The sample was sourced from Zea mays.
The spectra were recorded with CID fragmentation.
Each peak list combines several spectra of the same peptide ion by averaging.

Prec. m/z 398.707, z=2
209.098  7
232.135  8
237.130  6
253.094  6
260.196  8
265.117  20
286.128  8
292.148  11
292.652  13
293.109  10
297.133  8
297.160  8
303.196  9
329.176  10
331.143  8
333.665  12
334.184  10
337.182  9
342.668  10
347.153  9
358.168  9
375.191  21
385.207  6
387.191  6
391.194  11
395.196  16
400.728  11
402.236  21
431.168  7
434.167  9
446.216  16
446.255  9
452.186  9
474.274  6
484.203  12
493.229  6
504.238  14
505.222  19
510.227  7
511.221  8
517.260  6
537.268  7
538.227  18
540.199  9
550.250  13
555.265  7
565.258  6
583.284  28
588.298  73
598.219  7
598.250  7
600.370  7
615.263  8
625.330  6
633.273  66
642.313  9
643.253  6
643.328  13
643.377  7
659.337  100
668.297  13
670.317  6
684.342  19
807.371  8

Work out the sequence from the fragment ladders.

The precursor, m/z 398.707 with charge state 2+, has neutral mass 795.399 Da.

Series: y; read from: C-terminus; start: water plus a proton (19.018):
y2 232.135: +213.117 = a gap that fits G + R, or N + V (order open)
y4 402.236: +170.101 = a gap that fits A + V, or G + L/I (order open)
y5 517.260: +115.024 = D
y6 588.298: +71.038 = A
y7 659.337: +71.039 = A
Last y -> MH+ (whole peptide): 137.07 = H

Starting from a proton (1.007), the b series reads from the N-terminus:
b2 209.098: +208.091 = a gap that fits A + H (order open)
b 452.186: +243.088 = a gap that fits D + Q, or E + N, or G + W (order open)
b 565.258: +113.072 = L/I
From the last b ion to the whole peptide (MH+, less water): 213.14 = a gap that fits G + R (order open)

Joining the ladders at b 452.186 and y 402.236: 57.01 = G

From these steps alone: HAADGL[gap 213.117]. I and L are not distinguished.

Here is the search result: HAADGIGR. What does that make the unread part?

GR weighs 213.123, for the gap of 213.117.
Whole peptide: calculated 795.399 Da, measured 795.399.

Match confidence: high
Labelled peaks: b2 at 209.098 | y2 at 232.135 | int DGI at 286.128 | y4-NH3 at 385.207 | y4 at 402.236 | b5-H2O at 434.167 | b5 at 452.186 | y5 at 517.260 | a6 at 537.268 | b6 at 565.258 | y6 at 588.298 | y7-NH3 at 642.313 | y7 at 659.337